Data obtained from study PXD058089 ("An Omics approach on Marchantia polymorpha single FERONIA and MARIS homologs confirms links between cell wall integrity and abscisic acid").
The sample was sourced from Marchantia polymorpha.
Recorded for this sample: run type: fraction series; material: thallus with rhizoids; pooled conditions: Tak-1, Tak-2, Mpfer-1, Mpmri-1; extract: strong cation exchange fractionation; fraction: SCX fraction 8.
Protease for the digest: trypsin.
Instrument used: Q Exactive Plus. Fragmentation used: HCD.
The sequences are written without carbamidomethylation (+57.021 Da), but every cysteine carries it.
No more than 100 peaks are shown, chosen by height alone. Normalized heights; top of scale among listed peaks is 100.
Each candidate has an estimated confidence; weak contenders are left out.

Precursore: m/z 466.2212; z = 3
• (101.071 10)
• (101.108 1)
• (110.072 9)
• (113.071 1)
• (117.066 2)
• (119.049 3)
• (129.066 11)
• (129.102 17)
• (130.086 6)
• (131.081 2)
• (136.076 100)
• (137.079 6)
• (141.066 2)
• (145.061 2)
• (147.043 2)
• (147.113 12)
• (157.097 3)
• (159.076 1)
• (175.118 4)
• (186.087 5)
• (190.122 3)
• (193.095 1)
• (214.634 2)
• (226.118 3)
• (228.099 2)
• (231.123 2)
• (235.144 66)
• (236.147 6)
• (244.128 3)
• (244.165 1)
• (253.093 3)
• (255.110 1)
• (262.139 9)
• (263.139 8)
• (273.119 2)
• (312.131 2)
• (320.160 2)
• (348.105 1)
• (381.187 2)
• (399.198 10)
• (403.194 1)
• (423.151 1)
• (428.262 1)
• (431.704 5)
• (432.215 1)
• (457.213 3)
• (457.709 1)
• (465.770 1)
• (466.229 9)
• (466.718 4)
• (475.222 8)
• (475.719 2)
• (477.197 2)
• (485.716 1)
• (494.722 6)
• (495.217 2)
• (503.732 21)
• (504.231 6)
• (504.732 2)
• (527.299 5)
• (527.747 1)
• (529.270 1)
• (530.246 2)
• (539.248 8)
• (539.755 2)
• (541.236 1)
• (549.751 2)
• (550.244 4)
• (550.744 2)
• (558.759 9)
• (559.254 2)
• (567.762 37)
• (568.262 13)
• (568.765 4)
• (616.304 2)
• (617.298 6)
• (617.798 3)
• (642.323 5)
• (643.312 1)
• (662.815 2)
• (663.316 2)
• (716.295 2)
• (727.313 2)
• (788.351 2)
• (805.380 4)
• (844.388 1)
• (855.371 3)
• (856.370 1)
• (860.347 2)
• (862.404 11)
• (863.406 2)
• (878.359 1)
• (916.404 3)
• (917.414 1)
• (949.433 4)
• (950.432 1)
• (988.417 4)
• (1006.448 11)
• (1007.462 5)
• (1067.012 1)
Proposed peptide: YVGAGSGYDKHDK - firm
PTMs: none | Chemical formula: C61H89N17O21 | Error: -0.1 ppm | Measured neutral mass: 1395.642 Da
Fragment matches: y1 (147.113) | y2 (262.139) | y3 (399.198) | y4 (527.299) | y5 (642.323) | y6 (805.380) | y6²⁺ (403.194) | y7 (862.404) | y7²⁺ (431.704) | y8 (949.433) | y8²⁺ (475.222) | y9 (1006.448) | y9²⁺ (503.732) | y10²⁺ (539.248) | y11²⁺ (567.762) | y12²⁺ (617.298) | b2 (263.139) | b3 (320.160) | y1-H2O (129.102) | y1-NH3 (130.086) | y2-H2O (244.128) | y3-H2O (381.187) | y6-NH3 (788.351) | y7-H2O (844.388) | y9-H2O²⁺ (494.722) | y9-NH3²⁺ (495.217) | y10-H2O²⁺ (530.246) | y11-H2O²⁺ (558.759) | a2 (235.144) | internal GA-CO (101.071) | internal GS-CO (117.066) | internal GA (129.066) | internal GS (145.061) | internal VG (157.097) | internal GAG (186.087) | internal HD (253.093) | internal GAGS (273.119) | internal SGYD (423.151) | Imm-K (101.108) | Imm-H (110.072) | Imm-Y (136.076) | Imm-Y 13C (137.079) | a2 13C (236.147) | y9²⁺ 13C (504.231) | y9²⁺ 13C2 (504.732) | y11²⁺ 13C (568.262) | y11²⁺ 13C2 (568.765) | y12²⁺ 13C (617.798) | y7 13C (863.406) | y8 13C (950.432)